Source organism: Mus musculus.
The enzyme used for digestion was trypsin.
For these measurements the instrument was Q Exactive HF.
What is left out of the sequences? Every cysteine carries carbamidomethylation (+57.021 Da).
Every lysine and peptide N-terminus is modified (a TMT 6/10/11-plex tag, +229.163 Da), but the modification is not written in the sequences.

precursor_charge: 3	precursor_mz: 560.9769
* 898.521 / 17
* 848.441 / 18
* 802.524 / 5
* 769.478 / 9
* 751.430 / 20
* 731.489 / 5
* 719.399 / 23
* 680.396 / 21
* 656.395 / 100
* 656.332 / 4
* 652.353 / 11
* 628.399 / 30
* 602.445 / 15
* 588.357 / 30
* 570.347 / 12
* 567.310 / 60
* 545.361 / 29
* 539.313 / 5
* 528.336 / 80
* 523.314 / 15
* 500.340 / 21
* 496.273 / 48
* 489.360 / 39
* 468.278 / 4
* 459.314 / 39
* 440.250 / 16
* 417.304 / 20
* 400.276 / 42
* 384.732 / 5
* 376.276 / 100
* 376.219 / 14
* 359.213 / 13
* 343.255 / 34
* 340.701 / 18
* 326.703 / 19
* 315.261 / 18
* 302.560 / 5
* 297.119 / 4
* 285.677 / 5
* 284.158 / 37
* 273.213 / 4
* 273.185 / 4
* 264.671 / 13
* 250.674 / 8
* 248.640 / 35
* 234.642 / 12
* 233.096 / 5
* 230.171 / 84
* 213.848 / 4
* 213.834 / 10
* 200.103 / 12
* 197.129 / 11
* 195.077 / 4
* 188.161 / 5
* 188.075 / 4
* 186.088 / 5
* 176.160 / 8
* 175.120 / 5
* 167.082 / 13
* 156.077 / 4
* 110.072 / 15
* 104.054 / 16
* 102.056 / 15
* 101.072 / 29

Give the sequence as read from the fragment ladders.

With m/z 560.9769 and charge 3+, the precursor has a neutral mass of 1679.909 Da.

y series, read from the C-terminus, starting from water plus a proton (19.018):
y1 376.276: +357.258 = K(+229.16)
y2 523.314: +147.038 = M(+15.99)
y3 652.353: +129.039 = E
Difference between MH+ and the last y ion: 1028.56 = residues not identified by this step

Here is the b series, read from the N-terminus and starting from a proton (1.007):
b1 343.255: +342.248 = L/I with the terminal +229.16
b2 400.276: +57.021 = G
b3 528.336: +128.060 = Q
b4 656.395: +128.059 = Q
b5 769.478: +113.083 = L/I
b6 898.521: +129.043 = E

The complement of y 652.353 lies 131.05 from b 898.521: M

The match is the peptide IGQQIEMEM[Oxidation]K. Its calculated mass is 1679.899 Da. Note that the steps do not separate L from I.

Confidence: very high, 99%
Assignments: immonium Q = 101.072, immonium E = 102.056, immonium M = 104.054, whole tag = 230.171, a1 = 315.261, b1 = 343.255, y1 = 376.276, b2 = 400.276, y2-CH4SO = 459.314, a3 = 500.340, y2 = 523.314, b3 = 528.336, y3-CH4SO = 588.357, a4 = 628.399, y3 = 652.353, b4 = 656.395, y4-CH4SO = 719.399, b5 = 769.478, y5-CH4SO = 848.441, b6 = 898.521
Likely co-fragmented peptide: EHALAQAELLK [z=3] - y2 = 489.360, b2 = 496.273, b3 = 567.310, y3 = 602.445, b4 = 680.396, y4 = 731.489, b5 = 751.430, y5 = 802.524